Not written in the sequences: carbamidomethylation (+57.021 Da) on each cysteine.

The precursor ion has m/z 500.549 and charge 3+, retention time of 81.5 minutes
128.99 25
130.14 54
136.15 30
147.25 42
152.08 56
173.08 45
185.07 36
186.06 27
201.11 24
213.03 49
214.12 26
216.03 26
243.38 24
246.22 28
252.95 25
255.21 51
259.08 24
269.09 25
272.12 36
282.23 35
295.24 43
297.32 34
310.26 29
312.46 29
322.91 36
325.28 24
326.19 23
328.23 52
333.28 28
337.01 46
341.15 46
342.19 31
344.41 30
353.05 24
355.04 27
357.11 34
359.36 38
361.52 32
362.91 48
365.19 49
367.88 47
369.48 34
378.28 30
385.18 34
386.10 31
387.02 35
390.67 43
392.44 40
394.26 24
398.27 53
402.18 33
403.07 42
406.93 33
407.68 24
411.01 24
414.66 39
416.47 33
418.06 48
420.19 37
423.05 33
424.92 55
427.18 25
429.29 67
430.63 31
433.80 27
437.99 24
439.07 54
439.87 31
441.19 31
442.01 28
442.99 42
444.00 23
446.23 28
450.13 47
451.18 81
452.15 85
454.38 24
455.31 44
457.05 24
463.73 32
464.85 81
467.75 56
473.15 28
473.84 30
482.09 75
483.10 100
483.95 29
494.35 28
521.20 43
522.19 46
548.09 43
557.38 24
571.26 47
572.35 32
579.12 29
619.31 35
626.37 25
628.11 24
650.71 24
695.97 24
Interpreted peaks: y1 (147.25), y2 (246.22), y3 (359.36), y7(2+) (392.44), b2 (272.12), b3 (439.07), b5-98(2+) (310.26), y5 or b9(2+) (571.26)
First choice: DRS(ph)PT(ph)PDPDIVK (confident, 99%)
Chemical formula: C57H96N16O27P2
Monoisotopic mass: 1498.6106 Da
Backbone bonds with an ion: 6 of 11
Protein: Protein BRE4 (BRE4, Q07660)
Location: 7-18
Order not fixed by the main ion series: D1-R2, P4-T5, P6-D9

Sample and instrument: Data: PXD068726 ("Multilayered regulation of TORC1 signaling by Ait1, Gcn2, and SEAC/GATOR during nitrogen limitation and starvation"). Sample species: Saccharomyces cerevisiae. Proteolytic enzyme: trypsin. Spectrometer: Orbitrap Fusion Lumos. Fragment m/z values are accurate only to about 0.5.